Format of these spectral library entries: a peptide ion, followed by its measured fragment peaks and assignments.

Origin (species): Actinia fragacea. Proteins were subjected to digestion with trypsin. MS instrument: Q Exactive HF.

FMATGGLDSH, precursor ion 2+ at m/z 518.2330
101.0711 27
102.0551 16
104.0529 13 imm. M
110.0714 46 imm. H
115.0866 11
119.0815 10
120.0807 96 imm. F
129.0656 15
129.1020 49
130.0860 21
136.0755 47
141.1020 12
147.1125 32
156.0764 35 y_1
157.0974 11
159.1124 23
167.0551 15
169.0969 19
173.1281 11
175.1185 32
185.1644 33
186.1232 37
187.1073 13
196.1439 14
197.1281 33
201.1225 11
203.1174 100
214.1182 10
214.1539 15
215.1385 30
224.1393 11
225.1223 10
226.1181 10
230.1129 10 ATG internal
233.1641 23
243.1083 38 y_2
251.1205 96 a_2
258.1441 11
266.1614 11
272.1721 11
279.1154 30 b_2
284.1711 12
298.1383 10
299.0608 48
353.1801 20
358.1342 20 y_3
415.0342 10
425.2122 13
509.7689 29
554.2563 27
585.2612 20 y_6
634.2928 17
653.3510 13
658.3251 28
667.3397 20
686.3075 22 y_7
739.3377 15 y_8-H2O
757.3460 36 y_8
775.3549 22
795.3972 27
821.3921 19
822.4003 22
935.4726 11
939.4318 11
Confidence: almost certain

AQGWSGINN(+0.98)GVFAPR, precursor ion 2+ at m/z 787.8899
101.0709 5 imm. Q
120.0807 13 imm. F
129.1021 12
130.0650 5
133.0425 9
136.0752 19
147.1124 11
159.0912 16 imm. W
165.1015 8
175.1185 24 y_1
183.0760 19 b_2-NH3
197.1281 6
200.1023 48 b_2
210.2636 21
233.1279 8
236.0694 6
244.1074 9 GW internal
246.1261 14
257.1237 30 b_3
260.1955 5
261.1232 7
272.1711 22 y_2
274.1209 8
294.1469 9
314.6730 6
332.1596 6
343.2078 13 y_3
361.1819 6
380.1431 7
404.1588 6
415.2079 16
445.2202 6
454.2270 7
481.1819 8
490.2747 15 y_4
501.2104 28
507.2997 5
530.2323 8 b_5
531.2875 7
570.2855 7
581.2854 8
628.3393 30
646.3647 47 y_6
690.2685 6
723.3716 31
761.3884 21 y_7
791.3997 11
806.3907 6
821.4025 7
858.4041 7 y_8-NH3
875.4343 46 y_8
905.4713 7
907.4418 18
922.4379 6
985.4921 6
988.5151 9 y_9
1009.4788 11
1045.5394 49 y_10
1115.5519 7 y_11-NH3
1122.5692 5
1132.5717 100 y_11
1193.6001 6
1318.6500 9 y_12
1375.6736 46 y_13
Confidence: almost certain

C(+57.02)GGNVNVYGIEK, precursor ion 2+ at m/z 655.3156
101.0713 37
104.0529 14
110.0715 36
115.0869 25
120.0806 50
127.0502 18
129.1021 66 y_1-H2O
130.0497 44
130.0862 20 y_1-NH3
133.0430 47 a_1
136.0754 78 imm. Y
147.0761 100
147.1128 42 y_1
159.1128 25
171.1124 15
173.1282 53
175.1185 71
186.1238 23
187.1076 27
189.0868 22
197.1283 15
201.1236 35
207.1129 16
210.3649 43
214.1179 14
217.0818 21
218.0588 24 b_2
232.0746 17
240.0978 14
241.0821 14
242.1498 33
244.0931 25
257.1238 19
258.1087 37
258.1442 47 y_2-H2O
275.0809 24 b_3
276.1560 25 y_2
286.1399 22
357.1770 15
368.1975 22
372.0966 20 b_4-NH3
389.1221 23 b_4
391.1605 16
439.2314 19
446.2599 45 y_4
467.2606 22
538.2978 19
555.2656 16
563.7772 22
564.2775 27
609.3232 34 y_5
708.3939 19 y_6
787.4044 16
803.4086 25
822.4353 52 y_7
869.3965 14
921.5016 29 y_8
922.4155 25
1035.5017 15
1085.5415 15
1092.5634 15 y_10
1095.5299 19
1126.5466 29
1127.5532 32
Confidence: almost certain